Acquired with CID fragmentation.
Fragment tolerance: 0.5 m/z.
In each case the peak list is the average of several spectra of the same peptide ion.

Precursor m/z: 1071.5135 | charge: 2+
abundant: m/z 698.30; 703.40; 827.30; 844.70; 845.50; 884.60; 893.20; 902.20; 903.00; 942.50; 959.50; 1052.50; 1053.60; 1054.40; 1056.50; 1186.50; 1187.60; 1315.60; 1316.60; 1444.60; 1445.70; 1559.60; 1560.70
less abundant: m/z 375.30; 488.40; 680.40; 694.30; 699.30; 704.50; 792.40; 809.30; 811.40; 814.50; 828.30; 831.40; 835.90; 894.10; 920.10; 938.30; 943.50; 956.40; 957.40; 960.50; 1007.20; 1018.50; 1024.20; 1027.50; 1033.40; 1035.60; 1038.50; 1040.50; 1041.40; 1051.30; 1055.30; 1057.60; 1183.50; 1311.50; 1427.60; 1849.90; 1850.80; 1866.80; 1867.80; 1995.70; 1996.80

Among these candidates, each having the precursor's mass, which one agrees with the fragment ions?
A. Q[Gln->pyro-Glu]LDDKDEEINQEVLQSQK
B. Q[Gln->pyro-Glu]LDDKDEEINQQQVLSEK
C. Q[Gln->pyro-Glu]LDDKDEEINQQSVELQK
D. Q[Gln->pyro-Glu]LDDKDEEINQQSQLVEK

D. How many b and y ions match? 15 for A, 16 for B, 16 for C and 19 for D.

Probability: 99%
Peak identities: y3 at 375.30, y4 at 488.40, b6-H2O at 680.40, b6 at 698.30, b6 13C at 699.30, y6 at 703.40, y6 13C at 704.50, b7-H2O at 809.30, b7 at 827.30, b7 13C at 828.30, y7 at 831.40, y14^2 at 844.70, b15^2 at 884.60, y15^2 at 902.20, b8-H2O at 938.30, y8-NH3 at 942.50, y8-NH3 13C at 943.50, b8 at 956.40, b8 13C at 957.40, y8 at 959.50, y8 13C at 960.50, a9 at 1041.40, b9-NH3 at 1052.50, y9-NH3 at 1056.50, y9-NH3 13C at 1057.60, b10 at 1183.50, y10 at 1186.50, y10 13C at 1187.60, b11 at 1311.50, y11 at 1315.60, y11 13C at 1316.60, y12 at 1444.60, y12 13C at 1445.70, y13 at 1559.60, y13 13C at 1560.70, b16-NH3 at 1849.90, b16-NH3 13C at 1850.80, b16 at 1866.80, b16 13C at 1867.80